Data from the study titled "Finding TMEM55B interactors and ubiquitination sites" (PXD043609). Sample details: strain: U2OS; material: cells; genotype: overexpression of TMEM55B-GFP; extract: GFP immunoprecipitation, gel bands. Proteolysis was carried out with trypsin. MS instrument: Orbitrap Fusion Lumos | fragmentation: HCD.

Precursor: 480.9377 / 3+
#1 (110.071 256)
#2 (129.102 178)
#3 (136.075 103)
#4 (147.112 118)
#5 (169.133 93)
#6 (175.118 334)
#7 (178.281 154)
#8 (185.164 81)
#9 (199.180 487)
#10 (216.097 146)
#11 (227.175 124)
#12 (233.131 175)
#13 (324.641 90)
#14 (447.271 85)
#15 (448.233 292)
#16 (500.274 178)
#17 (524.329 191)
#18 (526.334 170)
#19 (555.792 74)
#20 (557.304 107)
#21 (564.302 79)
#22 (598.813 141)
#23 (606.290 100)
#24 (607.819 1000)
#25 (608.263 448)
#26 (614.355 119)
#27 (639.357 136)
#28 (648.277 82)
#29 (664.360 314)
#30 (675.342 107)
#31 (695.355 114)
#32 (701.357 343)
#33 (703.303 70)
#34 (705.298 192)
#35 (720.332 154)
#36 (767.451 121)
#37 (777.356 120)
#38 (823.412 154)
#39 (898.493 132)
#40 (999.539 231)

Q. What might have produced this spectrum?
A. LLSQTMKDHLVR (high)

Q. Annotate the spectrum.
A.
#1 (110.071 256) [H immonium]
#2 (129.102 178) [?]
#3 (136.075 103) [?]
#4 (147.112 118) [?]
#5 (169.133 93) [?]
#6 (175.118 334) [y1]
#7 (178.281 154) [?]
#8 (185.164 81) [?]
#9 (199.180 487) [a2]
#10 (216.097 146) [internal-SQ]
#11 (227.175 124) [b2]
#12 (233.131 175) [?]
#13 (324.641 90) [?]
#14 (447.271 85) [?]
#15 (448.233 292) [?]
#16 (500.274 178) [y8(2+)]
#17 (524.329 191) [y4]
#18 (526.334 170) [?]
#19 (555.792 74) [y9-NH3(2+)]
#20 (557.304 107) [?]
#21 (564.302 79) [y9(2+)]
#22 (598.813 141) [y10-H2O(2+)]
#23 (606.290 100) [?]
#24 (607.819 1000) [y10(2+)]
#25 (608.263 448) [?]
#26 (614.355 119) [?]
#27 (639.357 136) [y5]
#28 (648.277 82) [?]
#29 (664.360 314) [y11(2+)]
#30 (675.342 107) [?]
#31 (695.355 114) [?]
#32 (701.357 343) [?]
#33 (703.303 70) [?]
#34 (705.298 192) [?]
#35 (720.332 154) [?]
#36 (767.451 121) [y6]
#37 (777.356 120) [?]
#38 (823.412 154) [?]
#39 (898.493 132) [y7]
#40 (999.539 231) [y8]

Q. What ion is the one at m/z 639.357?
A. mz=639.357; ion=y5; description=the last 5 residues (DHLVR), charge 1+